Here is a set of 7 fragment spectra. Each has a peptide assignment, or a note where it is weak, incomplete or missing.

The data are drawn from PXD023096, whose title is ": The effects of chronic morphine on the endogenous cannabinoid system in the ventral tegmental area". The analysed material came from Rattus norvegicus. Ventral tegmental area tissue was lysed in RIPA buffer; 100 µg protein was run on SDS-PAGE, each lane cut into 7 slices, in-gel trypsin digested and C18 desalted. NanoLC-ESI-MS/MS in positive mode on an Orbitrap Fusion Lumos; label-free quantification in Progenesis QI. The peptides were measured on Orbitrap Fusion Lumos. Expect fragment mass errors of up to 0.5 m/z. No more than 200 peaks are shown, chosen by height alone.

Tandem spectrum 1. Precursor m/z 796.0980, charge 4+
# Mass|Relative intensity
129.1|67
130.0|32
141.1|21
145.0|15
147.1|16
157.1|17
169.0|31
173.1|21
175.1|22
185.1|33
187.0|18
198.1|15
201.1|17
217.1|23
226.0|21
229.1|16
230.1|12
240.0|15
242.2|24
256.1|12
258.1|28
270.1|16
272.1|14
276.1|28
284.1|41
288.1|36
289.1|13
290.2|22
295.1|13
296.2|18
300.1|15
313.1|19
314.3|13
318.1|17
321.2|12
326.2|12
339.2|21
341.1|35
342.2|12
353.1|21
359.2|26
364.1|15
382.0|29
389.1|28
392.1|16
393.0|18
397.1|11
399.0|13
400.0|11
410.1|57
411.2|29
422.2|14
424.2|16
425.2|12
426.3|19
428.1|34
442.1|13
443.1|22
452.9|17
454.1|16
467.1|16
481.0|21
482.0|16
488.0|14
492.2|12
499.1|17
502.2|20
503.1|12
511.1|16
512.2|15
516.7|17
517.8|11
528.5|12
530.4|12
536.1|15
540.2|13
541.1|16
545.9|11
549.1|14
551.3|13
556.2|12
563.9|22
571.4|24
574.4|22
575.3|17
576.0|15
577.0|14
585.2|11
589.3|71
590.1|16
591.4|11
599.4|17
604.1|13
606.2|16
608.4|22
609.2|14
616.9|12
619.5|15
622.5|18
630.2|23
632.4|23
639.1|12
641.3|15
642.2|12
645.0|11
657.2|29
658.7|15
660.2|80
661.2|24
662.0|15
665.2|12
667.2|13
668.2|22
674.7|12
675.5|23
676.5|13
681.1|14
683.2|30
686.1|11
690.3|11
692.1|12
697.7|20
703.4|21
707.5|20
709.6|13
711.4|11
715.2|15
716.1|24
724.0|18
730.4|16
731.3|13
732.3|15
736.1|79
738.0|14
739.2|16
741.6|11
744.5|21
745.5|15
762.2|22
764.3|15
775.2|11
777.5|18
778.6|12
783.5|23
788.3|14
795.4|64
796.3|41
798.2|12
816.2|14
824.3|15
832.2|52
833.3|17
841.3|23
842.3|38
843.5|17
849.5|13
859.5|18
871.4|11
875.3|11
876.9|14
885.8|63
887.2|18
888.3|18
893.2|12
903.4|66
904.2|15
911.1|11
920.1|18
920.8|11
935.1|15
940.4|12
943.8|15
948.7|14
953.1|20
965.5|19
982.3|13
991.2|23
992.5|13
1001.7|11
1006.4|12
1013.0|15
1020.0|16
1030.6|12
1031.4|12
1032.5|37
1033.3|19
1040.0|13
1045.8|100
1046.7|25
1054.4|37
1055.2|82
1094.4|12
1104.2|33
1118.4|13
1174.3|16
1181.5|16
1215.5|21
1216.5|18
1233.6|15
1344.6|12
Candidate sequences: not identified

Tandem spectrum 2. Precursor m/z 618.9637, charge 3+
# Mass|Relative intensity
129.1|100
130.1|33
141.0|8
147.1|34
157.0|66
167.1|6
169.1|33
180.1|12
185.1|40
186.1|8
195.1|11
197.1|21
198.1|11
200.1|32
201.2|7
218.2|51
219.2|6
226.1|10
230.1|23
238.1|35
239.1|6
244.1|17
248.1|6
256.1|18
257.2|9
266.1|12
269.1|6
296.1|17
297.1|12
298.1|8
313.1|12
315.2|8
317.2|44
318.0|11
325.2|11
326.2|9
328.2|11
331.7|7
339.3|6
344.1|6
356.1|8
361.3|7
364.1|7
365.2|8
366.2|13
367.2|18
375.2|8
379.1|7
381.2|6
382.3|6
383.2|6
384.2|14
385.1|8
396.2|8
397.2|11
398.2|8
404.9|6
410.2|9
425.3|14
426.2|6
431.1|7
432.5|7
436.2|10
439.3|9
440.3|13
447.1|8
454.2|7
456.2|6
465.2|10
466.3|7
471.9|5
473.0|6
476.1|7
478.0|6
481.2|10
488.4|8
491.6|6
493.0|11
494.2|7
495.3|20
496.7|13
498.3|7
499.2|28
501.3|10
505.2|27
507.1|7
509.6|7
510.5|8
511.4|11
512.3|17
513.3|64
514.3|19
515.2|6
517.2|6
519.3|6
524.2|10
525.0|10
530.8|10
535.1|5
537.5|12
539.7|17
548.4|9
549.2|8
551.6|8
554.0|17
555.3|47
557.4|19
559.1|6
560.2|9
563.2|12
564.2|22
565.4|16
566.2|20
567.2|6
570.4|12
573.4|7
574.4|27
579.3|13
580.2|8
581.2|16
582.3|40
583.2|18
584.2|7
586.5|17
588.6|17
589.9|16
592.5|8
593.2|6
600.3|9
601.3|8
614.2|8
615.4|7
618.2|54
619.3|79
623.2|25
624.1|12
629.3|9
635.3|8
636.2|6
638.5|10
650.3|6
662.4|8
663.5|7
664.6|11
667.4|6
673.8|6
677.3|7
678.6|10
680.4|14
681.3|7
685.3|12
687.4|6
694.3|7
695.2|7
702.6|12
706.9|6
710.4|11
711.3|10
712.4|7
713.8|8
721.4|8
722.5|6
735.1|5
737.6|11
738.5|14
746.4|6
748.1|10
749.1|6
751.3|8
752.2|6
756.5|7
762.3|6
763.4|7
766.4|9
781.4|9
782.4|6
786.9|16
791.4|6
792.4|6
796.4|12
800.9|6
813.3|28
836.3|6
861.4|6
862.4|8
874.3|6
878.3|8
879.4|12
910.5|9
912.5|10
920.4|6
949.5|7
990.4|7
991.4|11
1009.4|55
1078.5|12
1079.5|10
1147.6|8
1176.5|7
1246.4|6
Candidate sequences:
* SPAGAKS[Phospho]PAEAKS[Phospho]PVVAK (confidence 99%)
Chemical formula: C74H129N21O30P2
Mass error: +0.2 ppm
Matched intensity: 29%
Stretches of unproven order: S1-P2, P8-E10, P14-V15
Peaks accounted for: 129.1 = y1-H2O, 147.1 = y1, 157.0 = a2, 167.1 = b2-H2O, 185.1 = b2, 200.1 = y2-H2O, 218.2 = y2, 238.1 = b3-H2O, 256.1 = b3, 313.1 = b4, 317.2 = y3, 375.2 = b9-H3PO4²⁺, 384.2 = b5, 495.3 = y5-H2O, 512.3 = b6, 513.3 = y5, 514.3 = y5 isotope, 524.2 = b11²⁺, 582.3 = y6-H3PO4, 583.2 = y6-H3PO4 isotope, 586.5 = prec-H3PO4³⁺, 680.4 = y6, 681.3 = y6 isotope, 710.4 = y7-H3PO4, 751.3 = y15-H3PO4²⁺, 781.4 = y8-H3PO4, 782.4 = y8-H3PO4 isotope, 861.4 = y8-H2O, 862.4 = y8-NH3, 879.4 = y8, 910.5 = y9-H3PO4, 949.5 = b11-H3PO4, 1176.5 = y11

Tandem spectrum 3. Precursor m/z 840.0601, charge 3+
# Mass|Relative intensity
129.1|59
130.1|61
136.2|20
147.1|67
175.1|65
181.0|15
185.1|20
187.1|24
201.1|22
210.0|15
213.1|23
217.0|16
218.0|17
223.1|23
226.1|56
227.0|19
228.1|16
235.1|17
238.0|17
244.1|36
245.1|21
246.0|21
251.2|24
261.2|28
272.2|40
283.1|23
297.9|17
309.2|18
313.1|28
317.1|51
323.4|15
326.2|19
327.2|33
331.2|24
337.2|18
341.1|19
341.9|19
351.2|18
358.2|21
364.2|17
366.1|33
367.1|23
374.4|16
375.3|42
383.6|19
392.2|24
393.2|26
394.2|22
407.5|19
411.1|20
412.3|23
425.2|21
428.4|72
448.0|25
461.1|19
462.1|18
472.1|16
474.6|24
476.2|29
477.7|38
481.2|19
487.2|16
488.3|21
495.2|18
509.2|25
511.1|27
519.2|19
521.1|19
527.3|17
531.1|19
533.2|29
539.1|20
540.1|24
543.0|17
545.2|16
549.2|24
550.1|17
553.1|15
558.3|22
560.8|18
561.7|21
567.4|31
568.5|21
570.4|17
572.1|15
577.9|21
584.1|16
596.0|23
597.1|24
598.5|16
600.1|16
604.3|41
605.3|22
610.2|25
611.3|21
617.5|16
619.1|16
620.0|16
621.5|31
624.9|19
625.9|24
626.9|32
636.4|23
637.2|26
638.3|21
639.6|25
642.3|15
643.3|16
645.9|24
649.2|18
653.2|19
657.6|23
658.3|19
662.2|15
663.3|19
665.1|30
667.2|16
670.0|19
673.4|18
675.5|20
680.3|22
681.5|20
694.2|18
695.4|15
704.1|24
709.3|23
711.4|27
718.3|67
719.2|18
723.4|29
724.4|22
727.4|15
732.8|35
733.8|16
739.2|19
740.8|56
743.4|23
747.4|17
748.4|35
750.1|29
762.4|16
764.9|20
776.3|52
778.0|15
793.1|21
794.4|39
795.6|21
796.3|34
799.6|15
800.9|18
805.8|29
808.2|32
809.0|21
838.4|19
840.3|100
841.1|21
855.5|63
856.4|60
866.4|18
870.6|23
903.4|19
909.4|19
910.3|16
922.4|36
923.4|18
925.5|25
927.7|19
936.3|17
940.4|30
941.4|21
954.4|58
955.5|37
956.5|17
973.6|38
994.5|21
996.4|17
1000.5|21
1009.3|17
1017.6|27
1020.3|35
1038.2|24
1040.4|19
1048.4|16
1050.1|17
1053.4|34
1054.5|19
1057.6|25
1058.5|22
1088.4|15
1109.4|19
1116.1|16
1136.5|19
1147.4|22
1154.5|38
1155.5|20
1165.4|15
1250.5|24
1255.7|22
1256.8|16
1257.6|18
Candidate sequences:
* SSSS[Phospho]VHLMEPQTTVVHNATDGIK (confidence 50%)
* SSS[Phospho]SVHLMEPQTTVVHNATDGIK (confidence 35%)
* S[Phospho]SSSVHLMEPQTTVVHNATDGIK (confidence 5%)
* SS[Phospho]SSVHLMEPQTTVVHNATDGIK (confidence 5%)
Too few site-determining ions to place the modification firmly.
Peaks accounted for, taking the likeliest candidate: 147.1 = y1, 175.1 = b2, 317.1 = y3, 411.1 = b4-H2O, 533.2 = y5, 577.9 = y11²⁺, 604.3 = y6, 665.1 = b6, 680.3 = b7-H3PO4, 718.3 = y7, 719.2 = y7 isotope, 740.8 = y14²⁺, 855.5 = y8, 909.4 = b8, 927.7 = y17²⁺, 940.4 = b9-H3PO4, 941.4 = b9-H3PO4 isotope, 954.4 = y9, 955.5 = y9 isotope, 1053.4 = y10, 1054.5 = y10 isotope, 1154.5 = y11, 1155.5 = y11 isotope, 1255.7 = y12, 1256.8 = y12 isotope

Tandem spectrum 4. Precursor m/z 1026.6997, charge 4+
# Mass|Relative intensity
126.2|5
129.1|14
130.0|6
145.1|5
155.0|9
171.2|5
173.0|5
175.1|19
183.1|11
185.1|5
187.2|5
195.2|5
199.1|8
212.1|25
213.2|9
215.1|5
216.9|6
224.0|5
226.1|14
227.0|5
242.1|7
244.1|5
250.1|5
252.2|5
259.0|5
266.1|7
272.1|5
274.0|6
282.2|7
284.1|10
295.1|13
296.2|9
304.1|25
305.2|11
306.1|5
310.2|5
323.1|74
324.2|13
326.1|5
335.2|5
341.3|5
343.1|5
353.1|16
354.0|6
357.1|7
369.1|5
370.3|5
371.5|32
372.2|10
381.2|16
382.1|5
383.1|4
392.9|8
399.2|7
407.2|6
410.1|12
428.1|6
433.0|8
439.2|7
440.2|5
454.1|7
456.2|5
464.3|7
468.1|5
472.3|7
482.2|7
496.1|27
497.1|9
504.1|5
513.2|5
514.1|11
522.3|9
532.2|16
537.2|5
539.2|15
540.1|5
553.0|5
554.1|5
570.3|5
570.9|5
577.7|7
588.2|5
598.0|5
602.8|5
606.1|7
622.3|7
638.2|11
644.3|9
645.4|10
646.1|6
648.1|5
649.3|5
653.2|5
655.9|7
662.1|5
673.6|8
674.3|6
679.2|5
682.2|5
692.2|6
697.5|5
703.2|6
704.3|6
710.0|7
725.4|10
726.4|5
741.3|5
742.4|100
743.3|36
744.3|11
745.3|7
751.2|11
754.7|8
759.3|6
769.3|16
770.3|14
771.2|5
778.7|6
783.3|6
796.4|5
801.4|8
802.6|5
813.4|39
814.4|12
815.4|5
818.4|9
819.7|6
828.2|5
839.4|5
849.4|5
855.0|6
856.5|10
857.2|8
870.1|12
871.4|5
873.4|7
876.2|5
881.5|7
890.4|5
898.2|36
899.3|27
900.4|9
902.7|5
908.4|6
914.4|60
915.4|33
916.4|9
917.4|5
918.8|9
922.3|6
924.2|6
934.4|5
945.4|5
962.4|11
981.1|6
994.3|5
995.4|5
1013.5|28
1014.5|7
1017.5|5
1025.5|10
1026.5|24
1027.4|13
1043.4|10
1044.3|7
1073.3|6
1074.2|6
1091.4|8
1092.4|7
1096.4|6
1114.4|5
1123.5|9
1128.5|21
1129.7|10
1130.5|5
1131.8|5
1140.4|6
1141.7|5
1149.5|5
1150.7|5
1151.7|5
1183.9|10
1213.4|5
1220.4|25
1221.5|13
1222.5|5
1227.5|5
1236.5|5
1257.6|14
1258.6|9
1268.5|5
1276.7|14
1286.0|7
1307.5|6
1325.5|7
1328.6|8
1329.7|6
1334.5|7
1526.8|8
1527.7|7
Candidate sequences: none found

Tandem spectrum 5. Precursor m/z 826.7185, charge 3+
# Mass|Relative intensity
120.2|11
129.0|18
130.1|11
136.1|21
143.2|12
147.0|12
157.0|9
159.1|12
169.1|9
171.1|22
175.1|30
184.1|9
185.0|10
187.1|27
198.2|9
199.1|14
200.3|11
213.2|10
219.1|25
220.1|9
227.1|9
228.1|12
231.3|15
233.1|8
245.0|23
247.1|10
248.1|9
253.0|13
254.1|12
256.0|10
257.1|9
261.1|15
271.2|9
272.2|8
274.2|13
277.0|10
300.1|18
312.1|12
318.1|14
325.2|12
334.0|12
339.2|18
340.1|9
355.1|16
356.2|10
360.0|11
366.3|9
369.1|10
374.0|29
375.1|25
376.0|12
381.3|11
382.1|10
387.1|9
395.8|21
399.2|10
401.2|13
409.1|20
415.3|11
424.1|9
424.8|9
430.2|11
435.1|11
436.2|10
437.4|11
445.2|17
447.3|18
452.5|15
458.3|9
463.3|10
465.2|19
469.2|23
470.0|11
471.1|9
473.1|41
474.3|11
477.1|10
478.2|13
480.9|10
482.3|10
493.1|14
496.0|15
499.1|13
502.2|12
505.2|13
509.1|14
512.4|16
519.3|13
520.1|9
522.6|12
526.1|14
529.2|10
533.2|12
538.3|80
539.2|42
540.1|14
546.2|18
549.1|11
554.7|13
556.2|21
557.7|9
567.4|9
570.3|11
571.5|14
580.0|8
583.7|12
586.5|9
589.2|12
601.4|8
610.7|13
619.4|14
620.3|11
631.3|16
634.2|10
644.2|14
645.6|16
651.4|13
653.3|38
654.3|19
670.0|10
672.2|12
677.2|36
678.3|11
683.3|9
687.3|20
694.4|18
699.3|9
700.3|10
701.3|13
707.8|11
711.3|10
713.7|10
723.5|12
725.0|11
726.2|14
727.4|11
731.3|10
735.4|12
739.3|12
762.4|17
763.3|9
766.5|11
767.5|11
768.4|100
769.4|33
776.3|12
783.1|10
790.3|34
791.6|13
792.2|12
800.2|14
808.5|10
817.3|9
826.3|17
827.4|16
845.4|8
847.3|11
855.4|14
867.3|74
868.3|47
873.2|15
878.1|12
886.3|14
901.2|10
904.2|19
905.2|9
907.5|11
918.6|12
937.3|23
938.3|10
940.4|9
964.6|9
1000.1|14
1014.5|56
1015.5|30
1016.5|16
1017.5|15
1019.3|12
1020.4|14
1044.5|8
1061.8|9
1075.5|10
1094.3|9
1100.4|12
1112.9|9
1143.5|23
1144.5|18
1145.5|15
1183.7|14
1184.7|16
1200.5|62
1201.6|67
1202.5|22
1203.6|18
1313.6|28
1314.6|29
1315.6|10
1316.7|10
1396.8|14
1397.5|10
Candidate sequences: no peptide assigned

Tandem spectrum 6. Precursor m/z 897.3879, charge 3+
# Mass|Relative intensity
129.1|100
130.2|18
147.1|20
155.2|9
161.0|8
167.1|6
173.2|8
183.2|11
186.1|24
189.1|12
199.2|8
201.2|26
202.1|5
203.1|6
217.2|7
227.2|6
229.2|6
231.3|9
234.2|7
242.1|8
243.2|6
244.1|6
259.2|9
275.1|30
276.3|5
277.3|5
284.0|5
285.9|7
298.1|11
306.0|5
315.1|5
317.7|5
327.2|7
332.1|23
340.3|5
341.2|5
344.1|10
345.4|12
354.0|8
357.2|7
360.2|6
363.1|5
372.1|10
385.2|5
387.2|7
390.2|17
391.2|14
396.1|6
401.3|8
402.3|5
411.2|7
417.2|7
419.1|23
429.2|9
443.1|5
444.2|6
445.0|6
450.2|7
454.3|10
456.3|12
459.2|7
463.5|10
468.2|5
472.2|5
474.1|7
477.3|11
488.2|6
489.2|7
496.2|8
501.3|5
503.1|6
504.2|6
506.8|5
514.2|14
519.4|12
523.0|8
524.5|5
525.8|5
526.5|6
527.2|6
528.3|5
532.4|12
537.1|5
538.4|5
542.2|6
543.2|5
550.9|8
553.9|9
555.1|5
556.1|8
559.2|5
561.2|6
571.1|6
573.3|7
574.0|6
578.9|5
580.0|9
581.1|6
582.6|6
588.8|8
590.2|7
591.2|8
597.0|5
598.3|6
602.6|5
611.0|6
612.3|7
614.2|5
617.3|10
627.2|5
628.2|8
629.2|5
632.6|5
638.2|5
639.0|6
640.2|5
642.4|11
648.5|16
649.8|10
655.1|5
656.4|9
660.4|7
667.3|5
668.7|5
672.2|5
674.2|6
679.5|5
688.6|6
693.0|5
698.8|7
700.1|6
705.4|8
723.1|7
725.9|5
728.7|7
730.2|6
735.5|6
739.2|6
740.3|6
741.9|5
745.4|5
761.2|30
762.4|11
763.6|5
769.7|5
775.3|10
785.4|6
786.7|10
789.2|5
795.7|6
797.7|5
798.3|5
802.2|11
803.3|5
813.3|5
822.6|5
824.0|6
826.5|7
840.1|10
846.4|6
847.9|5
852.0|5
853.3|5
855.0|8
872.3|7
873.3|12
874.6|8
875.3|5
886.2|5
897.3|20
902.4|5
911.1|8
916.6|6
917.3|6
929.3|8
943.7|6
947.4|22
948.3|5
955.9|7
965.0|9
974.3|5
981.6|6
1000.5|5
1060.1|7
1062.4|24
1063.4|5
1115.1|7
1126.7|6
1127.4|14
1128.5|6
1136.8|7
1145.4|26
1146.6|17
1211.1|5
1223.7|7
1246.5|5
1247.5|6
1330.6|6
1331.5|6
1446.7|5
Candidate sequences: no reliable match

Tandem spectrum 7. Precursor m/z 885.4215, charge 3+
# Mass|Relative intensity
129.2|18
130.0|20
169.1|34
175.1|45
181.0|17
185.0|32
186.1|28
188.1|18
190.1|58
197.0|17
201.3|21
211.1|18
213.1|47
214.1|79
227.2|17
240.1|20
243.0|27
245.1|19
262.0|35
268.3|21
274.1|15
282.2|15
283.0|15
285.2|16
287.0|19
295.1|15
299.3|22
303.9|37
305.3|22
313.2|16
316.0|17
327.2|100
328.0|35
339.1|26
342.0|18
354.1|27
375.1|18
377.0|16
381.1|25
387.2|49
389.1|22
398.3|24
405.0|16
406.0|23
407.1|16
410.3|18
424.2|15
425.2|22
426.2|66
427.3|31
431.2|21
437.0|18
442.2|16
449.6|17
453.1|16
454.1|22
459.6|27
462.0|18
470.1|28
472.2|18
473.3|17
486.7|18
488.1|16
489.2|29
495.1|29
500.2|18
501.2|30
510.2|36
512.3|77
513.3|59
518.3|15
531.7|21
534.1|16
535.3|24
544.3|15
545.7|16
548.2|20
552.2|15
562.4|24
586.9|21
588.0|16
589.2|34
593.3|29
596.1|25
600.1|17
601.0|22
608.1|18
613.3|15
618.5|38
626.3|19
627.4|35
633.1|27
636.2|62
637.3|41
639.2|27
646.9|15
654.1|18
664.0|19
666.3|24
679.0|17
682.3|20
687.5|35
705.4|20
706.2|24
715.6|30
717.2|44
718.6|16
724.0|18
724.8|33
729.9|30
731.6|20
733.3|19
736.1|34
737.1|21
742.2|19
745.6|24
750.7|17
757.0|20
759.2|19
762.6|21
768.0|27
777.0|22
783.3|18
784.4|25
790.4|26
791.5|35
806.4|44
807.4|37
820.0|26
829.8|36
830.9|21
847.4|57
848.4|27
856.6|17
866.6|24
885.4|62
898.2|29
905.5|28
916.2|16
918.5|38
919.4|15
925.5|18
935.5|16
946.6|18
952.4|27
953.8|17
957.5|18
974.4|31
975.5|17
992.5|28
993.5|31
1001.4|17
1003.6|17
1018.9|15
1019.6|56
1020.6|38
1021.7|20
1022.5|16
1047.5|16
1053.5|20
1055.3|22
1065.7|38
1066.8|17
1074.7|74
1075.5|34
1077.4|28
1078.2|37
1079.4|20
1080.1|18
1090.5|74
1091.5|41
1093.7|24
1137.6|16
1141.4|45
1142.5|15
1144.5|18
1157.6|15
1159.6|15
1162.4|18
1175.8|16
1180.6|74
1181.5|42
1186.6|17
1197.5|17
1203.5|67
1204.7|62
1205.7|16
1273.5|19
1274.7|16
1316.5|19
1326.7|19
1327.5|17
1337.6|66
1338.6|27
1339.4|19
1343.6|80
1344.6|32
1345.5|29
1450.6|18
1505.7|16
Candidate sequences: not identified